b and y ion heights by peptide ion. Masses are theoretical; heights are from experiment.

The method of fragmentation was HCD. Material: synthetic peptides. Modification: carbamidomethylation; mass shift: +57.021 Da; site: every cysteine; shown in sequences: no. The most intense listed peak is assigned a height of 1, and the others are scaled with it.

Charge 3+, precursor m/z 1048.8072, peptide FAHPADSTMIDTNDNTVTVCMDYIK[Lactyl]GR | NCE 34
175.119/1.00 = y1+; 232.140/0.44 = y2+; 356.172/0.39 = b3+
432.257/0.28 = y3+; 545.341/0.15 = y4+; 708.404/0.31 = y5+
726.321/0.14 = b7+; 823.431/0.16 = y6+; 1071.493/0.28 = b10+

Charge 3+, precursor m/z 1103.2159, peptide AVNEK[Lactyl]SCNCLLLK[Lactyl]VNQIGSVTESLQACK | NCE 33
147.113/0.75 = y1+; 171.113/0.51 = b2+; 285.156/0.47 = b3+
414.198/0.50 = b4+; 614.314/0.53 = b5+; 646.829/0.97 = y12++
701.346/0.76 = b6+; 1093.551/1.00 = b18++; 1179.567/0.78 = y11+

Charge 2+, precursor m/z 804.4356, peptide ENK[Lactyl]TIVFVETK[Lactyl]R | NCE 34
175.119/0.32 = y1+; 244.093/0.04 = b2+; 375.235/0.05 = y2+
444.209/0.22 = b3+; 476.283/0.15 = y3+; 545.257/0.04 = b4+
605.325/0.19 = y4+; 704.394/0.22 = y5+; 851.462/0.77 = y6+
950.531/1.00 = y7+; 1063.615/0.55 = y8+; 1164.662/0.56 = y9+
1364.778/0.06 = y10+

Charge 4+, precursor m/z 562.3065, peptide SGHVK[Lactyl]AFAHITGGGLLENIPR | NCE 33
136.589/0.02 = y2++; 175.119/0.17 = y1+; 272.172/0.39 = y2+
282.120/0.14 = b3+; 381.188/0.09 = b4+; 385.256/0.13 = y3+
499.299/0.63 = y4+; 504.257/0.34 = b9++; 560.799/0.13 = b10++
581.304/0.06 = b5+; 611.322/0.26 = b11++; 628.341/0.69 = y5+
639.833/0.05 = b12++; 652.341/0.06 = b6+; 668.344/0.16 = b13++
696.855/1.00 = b14++; 724.404/0.07 = y14++; 741.425/0.17 = y6+
753.397/0.20 = b15++; 799.410/0.04 = b7+; 870.447/0.11 = b8+
1007.506/0.09 = b9+; 1120.590/0.06 = b10+; 1392.702/0.04 = b14+

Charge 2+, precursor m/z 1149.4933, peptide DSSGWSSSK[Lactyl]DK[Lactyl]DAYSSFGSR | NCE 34
175.119/0.40 = y1+; 203.066/0.09 = b2+; 262.151/0.09 = y2+
319.172/0.51 = y3+; 347.120/0.11 = b4+; 466.241/0.30 = y4+
533.199/0.16 = b5+; 553.273/0.47 = y5+; 620.231/0.17 = b6+
640.305/0.93 = y6+; 803.368/0.58 = y7+; 874.405/1.00 = y8+
989.432/0.75 = y9+; 1189.548/0.71 = y10+; 1304.575/0.83 = y11+
1504.691/0.40 = y12+; 1591.724/0.39 = y13+; 1678.755/0.47 = y14+
1765.787/0.56 = y15+